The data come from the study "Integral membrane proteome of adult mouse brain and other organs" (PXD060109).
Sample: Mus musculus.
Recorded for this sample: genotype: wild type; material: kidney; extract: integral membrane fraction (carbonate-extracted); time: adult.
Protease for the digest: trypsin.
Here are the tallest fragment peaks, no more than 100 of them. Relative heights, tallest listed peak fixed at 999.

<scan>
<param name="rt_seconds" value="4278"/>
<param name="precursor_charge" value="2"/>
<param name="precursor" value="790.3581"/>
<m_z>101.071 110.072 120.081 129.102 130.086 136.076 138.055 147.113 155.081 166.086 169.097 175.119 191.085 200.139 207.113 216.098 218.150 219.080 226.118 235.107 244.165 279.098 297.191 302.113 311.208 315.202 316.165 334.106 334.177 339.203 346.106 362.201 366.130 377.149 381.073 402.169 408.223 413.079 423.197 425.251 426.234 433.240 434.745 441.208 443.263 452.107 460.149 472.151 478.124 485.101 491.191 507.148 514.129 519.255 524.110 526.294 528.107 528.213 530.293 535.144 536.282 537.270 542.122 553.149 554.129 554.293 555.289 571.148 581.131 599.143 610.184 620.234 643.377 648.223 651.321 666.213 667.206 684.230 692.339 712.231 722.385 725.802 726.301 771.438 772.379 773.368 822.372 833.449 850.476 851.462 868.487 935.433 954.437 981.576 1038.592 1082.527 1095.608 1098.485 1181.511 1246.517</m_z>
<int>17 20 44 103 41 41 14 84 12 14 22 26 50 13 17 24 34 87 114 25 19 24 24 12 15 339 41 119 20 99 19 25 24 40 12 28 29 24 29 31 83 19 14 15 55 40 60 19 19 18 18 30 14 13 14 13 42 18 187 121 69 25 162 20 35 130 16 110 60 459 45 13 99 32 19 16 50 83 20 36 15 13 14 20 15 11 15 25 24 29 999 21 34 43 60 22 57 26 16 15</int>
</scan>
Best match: M(+15.99)ADC(+47.98)GGLPQISQPAK (90%)
PTMs: oxidation on M1 and trioxidation on C4 | Calculated monoisotopic mass: 1578.7018 Da | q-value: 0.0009
Peak identities:
imm(Q)	101.071
y1-H2O	129.102
y1-NH3	130.086
y1	147.113
b2-CH4SO	155.081
internal PA	169.097
a2	191.085
y2-H2O	200.139
internal SQ	216.098
y2	218.150
b2	219.080
internal PQ	226.118
y3-H2O	297.191
y3	315.202
b3	334.106
internal LPQ	339.203
internal DC(+47.98)GG	381.073
y4-H2O	425.251
y4-NH3	426.234
y8++	434.745
y4	443.263
b5-CH4SO	478.124
b4	485.101
a5	514.129
b5-H2O	524.110
y5	530.293
b6-CH4SO	535.144
b5	542.122
internal PQISQ	554.293
a6	571.148
b6-H2O	581.131
b6	599.143
y6	643.377
a7	684.230
b7	712.231
y7	771.438
y8-H2O	850.476
y8-NH3	851.462
y8	868.487
y9	981.576
y10	1038.592
y11	1095.608